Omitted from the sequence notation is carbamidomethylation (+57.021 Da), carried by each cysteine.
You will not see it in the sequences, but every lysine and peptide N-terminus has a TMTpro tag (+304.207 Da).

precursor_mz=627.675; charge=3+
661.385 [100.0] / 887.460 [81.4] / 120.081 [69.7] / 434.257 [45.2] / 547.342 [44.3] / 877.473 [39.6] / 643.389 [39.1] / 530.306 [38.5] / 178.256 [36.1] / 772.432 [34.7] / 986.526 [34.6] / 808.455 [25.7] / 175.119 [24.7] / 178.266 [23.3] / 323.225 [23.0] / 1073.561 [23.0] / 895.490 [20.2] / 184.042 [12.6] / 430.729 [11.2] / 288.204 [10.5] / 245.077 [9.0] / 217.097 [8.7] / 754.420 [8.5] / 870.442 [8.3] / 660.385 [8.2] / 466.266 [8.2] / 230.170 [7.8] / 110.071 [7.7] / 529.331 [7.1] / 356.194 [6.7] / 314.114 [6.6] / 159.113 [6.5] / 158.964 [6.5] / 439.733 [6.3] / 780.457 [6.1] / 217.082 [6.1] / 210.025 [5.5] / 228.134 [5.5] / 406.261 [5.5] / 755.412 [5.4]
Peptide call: ELNFSVDEINQIR (confidence 99%)
Modified residues: only the fixed ones
Chemical formula: C76[13C]7H134N20[15N]2O27
Theoretical neutral mass: 1879.9964 Da
Matched intensity: 79%
Bonds covered: 11 of 12
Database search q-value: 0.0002
Protein's organism: Mus musculus
Order taken from the database: N10-Q11
Peaks accounted for:
661.385 [100.0] <b3+> / 887.460 [81.4] <y7+> / 120.081 [69.7] <imm(F)> / 434.257 [45.2] <b1+> / 547.342 [44.3] <b2+> / 877.473 [39.6] <b5-H2O+> / 643.389 [39.1] <y5+> / 530.306 [38.5] <y4+> / 178.256 [36.1] <n/a> / 772.432 [34.7] <y6+> / 986.526 [34.6] <y8+> / 808.455 [25.7] <b4+> / 175.119 [24.7] <y1+> / 178.266 [23.3] <n/a> / 323.225 [23.0] <n/a> / 1073.561 [23.0] <y9+> / 895.490 [20.2] <b5+> / 184.042 [12.6] <n/a> / 430.729 [11.2] <n/a> / 288.204 [10.5] <y2+> / 245.077 [9.0] <int DE> / 217.097 [8.7] <n/a> / 754.420 [8.5] <y6-H2O+> / 870.442 [8.3] <n/a> / 660.385 [8.2] <n/a> / 466.266 [8.2] <n/a> / 230.170 [7.8] <n/a> / 110.071 [7.7] <n/a> / 529.331 [7.1] <b2-H2O+> / 356.194 [6.7] <int INQ> / 314.114 [6.6] <n/a> / 159.113 [6.5] <n/a> / 158.964 [6.5] <n/a> / 439.733 [6.3] <n/a> / 780.457 [6.1] <a4+> / 217.082 [6.1] <int DE-CO> / 210.025 [5.5] <n/a> / 228.134 [5.5] <int LN> / 406.261 [5.5] <a1+> / 755.412 [5.4] <y6-NH3+>

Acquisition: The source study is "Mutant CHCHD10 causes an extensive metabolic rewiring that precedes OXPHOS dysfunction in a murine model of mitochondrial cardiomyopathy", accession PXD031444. Sampled organism(s): Mus musculus. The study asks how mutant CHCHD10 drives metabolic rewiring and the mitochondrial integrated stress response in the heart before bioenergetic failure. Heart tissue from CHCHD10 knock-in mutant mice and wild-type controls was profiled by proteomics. Experimental condition: material: heart. The protease here was trypsin. Which instrument and fragmentation? Orbitrap Fusion Lumos and HCD.